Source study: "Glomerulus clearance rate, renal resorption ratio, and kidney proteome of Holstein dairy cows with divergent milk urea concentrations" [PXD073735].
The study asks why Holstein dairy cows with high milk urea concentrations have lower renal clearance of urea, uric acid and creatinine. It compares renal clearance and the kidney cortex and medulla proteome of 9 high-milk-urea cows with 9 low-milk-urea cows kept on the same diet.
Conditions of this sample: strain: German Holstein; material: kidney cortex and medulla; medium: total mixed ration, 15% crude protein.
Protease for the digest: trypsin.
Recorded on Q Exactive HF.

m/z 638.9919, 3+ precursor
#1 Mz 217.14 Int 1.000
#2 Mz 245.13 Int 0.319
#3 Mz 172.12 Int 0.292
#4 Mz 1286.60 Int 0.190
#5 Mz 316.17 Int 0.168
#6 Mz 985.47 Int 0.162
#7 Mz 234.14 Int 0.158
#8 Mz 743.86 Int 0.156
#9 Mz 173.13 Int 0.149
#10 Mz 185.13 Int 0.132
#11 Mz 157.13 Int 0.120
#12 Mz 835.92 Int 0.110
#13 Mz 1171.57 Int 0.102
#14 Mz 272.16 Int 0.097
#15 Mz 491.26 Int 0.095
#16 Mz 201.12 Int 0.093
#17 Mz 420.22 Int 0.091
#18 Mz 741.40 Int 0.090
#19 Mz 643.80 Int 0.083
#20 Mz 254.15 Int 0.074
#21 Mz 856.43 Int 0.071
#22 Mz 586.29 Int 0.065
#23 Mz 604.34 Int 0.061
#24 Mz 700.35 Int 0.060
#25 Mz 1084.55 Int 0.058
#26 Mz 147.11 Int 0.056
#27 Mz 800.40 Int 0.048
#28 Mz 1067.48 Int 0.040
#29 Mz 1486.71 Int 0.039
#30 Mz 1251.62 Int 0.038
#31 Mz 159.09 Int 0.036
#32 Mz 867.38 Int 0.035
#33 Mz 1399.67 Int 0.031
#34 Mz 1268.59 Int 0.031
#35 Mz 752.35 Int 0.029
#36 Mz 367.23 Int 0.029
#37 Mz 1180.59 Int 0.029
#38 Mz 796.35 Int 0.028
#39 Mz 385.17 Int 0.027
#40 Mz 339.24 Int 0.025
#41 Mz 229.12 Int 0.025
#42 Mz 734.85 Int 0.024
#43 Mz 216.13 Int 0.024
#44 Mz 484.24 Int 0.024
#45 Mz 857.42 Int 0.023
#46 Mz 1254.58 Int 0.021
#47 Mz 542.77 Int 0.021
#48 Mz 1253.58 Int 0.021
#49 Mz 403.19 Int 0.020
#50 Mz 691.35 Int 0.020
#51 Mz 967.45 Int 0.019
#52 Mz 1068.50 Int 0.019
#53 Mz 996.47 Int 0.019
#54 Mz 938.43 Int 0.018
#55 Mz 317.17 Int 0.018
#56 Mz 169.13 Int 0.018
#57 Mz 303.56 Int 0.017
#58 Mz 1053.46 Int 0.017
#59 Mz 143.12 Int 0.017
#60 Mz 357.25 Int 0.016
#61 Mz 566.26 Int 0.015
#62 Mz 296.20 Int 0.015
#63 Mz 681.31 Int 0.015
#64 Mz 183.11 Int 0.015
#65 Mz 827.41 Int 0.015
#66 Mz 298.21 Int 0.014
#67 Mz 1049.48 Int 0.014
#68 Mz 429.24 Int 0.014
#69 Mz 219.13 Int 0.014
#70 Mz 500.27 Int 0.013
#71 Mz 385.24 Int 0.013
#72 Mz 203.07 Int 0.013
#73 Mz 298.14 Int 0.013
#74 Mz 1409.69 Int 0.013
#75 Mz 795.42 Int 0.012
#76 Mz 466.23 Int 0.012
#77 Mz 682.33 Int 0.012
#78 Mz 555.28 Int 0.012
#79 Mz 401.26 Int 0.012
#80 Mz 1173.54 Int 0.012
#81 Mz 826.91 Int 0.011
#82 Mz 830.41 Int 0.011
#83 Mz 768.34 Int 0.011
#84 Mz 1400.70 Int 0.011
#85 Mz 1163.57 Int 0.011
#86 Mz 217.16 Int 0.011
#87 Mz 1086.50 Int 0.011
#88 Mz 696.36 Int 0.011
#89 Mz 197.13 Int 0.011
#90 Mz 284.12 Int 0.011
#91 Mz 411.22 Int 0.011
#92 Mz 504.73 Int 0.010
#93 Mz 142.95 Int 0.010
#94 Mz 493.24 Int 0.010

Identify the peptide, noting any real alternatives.
* MIALSIDSVEDHLAWSK, firm, 99%

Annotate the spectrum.
217.14 is a2 | 245.13 is b2 | 1286.60 is y11 | 316.17 is b3 | 985.47 is y8 | 234.14 is y2 | 743.86 is y13^2 | 173.13 is LS-28 internal | 185.13 is IA internal | 157.13 is IA-28 internal | 835.92 is y15^2 | 1171.57 is y10 | 272.16 is ALS internal | 491.26 is y4 | 201.12 is LS internal | 420.22 is y3 | 741.40 is y6 | 643.80 is y11^2 | 254.15 is ALS-18 internal | 856.43 is y7 | 586.29 is y10^2 | 604.34 is y5 | 700.35 is y12^2 | 1084.55 is y9 | 147.11 is y1 | 800.40 is y14^2 | 1486.71 is y13 | 159.09 is W immonium | 1399.67 is y12 | 1268.59 is y11-18 | 229.12 is ID internal | 734.85 is y13-18^2 | 216.13 is y2-18 | 484.24 is y8-18^2 | 542.77 is y9^2 | 691.35 is y12-18^2 | 967.45 is y8-18 | 183.11 is LS-18 internal | 827.41 is y15-17^2 | 298.21 is IAL internal | 385.24 is IALS internal | 203.07 is DS internal | 826.91 is y15-18^2 | 493.24 is y8^2

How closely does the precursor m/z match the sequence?
-1.0 ppm, based on a calculated m/z of 638.9925.